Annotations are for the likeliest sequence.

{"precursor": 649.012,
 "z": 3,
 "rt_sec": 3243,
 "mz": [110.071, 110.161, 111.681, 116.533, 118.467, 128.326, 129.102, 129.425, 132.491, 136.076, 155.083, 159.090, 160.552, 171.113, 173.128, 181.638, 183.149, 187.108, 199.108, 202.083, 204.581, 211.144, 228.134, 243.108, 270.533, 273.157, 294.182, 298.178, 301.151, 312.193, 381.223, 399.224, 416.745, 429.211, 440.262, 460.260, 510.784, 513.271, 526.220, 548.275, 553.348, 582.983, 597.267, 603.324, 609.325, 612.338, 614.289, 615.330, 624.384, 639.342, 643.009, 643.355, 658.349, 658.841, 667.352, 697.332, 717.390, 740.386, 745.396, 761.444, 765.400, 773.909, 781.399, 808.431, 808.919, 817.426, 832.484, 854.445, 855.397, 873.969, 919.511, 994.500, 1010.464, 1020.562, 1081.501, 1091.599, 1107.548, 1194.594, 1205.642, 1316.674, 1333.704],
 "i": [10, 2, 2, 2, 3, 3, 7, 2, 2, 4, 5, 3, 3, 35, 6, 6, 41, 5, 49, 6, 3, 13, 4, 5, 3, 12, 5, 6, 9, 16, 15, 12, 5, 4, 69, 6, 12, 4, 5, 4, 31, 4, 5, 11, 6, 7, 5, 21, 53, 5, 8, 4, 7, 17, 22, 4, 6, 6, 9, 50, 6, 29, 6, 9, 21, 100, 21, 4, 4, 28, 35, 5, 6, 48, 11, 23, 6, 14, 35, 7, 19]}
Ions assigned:
y2	187.108
y4	440.262
y5	553.348
y6	624.384
y7	761.444
y7^2	381.223
y8	832.484
y8^2	416.745
y9	919.511
y9^2	460.260
y10	1020.562
y10^2	510.784
y11	1091.599
y12	1205.642
y12^2	603.324
y13	1333.704
y13^2	667.352
y15^2	745.396
y16^2	773.909
y17^2	817.426
y18^2	873.969
y18^3	582.983
y19^3	615.330
b2	199.108
b3	312.193
b4	399.224
b6	513.271
b7	612.338
b9	854.445
y13-17	1316.674
y13-18^2	658.349
y13-17^2	658.841
y16-17^2	765.400
y17-17^2	808.919
b3-18	294.182
a2	171.113
parent-18^3	643.009
PI-28 internal	183.149
SGG internal	202.083
PI internal	211.144
VQ internal	228.134
QN internal	243.108
PIS internal	298.178
SGGV internal	301.151
imm. H	110.071
Peptide: TPISGGVQNATSAHALPRPA - 99%
Elemental formula: C83H137N27O27; Monoisotopic mass: 1944.0177 Da; Neutral mass: 1944.014 Da; Termini: one end was not made by the enzyme

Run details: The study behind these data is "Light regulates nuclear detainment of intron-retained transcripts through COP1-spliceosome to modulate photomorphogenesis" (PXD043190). Material from Arabidopsis thaliana was analysed. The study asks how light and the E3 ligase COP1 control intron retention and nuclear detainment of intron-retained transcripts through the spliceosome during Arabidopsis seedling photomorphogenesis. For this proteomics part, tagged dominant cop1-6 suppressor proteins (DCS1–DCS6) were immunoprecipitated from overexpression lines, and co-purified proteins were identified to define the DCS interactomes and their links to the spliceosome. Immunoprecipitation of tagged DCS proteins, on-bead Lys-C/trypsin digestion, StageTip cleanup; Easy-nLC 1200 with a 35 cm C18 column, 75 min gradient; Orbitrap Eclipse DDA with HCD fragmentation and ion-trap MS2. Protein digestion was performed with trypsin. Tandem mass spectra were obtained by HCD.